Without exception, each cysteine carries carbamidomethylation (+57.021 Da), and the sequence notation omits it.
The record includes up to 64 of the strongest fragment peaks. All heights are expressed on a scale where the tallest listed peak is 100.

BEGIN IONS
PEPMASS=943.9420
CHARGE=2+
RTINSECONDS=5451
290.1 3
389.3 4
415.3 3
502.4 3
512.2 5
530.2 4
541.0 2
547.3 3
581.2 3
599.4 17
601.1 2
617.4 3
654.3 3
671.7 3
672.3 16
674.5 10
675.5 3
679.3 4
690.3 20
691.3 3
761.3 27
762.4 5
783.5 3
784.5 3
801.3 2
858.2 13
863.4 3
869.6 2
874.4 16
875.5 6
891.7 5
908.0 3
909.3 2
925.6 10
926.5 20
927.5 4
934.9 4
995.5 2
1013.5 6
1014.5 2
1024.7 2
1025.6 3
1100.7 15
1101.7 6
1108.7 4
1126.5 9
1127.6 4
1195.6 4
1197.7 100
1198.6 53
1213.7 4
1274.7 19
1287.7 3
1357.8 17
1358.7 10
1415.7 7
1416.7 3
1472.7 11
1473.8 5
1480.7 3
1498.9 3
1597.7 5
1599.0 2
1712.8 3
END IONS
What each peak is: 290.1 y2 | 389.3 y3 | 415.3 b4 | 512.2 b5-H2O | 530.2 b5 | 599.4 y5-H2O or y11(2+) | 617.4 y5 | 672.3 b6-H2O | 674.5 y6 | 675.5 y6 13C | 690.3 b6 | 691.3 b6 13C | 761.3 y7 | 762.4 y7 13C | 858.2 y15(2+) | 874.4 y8 | 875.5 y8 13C | 995.5 b9-H2O | 1013.5 b9 | 1014.5 b9 13C | 1100.7 y10 | 1101.7 y10 13C | 1108.7 b10-H2O | 1126.5 b10 | 1127.6 b10 13C | 1195.6 b11-H2O | 1197.7 y11 | 1198.6 y11 13C | 1213.7 b11 | 1357.8 y12 | 1358.7 y12 13C | 1472.7 y13 | 1473.8 y13 13C | 1480.7 b14-H2O | 1498.9 b14 | 1597.7 b15 | 1712.8 b16
Peptide: ATLEDCPPELSGDIVDR, probability 99%
PTMs: only the fixed ones
Molecular formula: C78H127N21O31S
Precursor mass error: -1.8 ppm
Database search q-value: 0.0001
Source protein: Cell shape-determining protein MreBH (mreBH, P39763)
Measured neutral mass: 1885.869 Da
Order taken from the database: A1-T2, L3-E4, P8-E9, D13-I14

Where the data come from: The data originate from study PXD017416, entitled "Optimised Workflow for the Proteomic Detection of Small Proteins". Taxonomy: Bacillus subtilis subsp. subtilis str. 168. Conditions of this sample: strain: 168 trp+; material: cells; extract: trypsin digest; method: LTQ Orbitrap Elite, CID. enzyme=trypsin. The method of fragmentation was CID. Fragment tolerance: 0.5 m/z.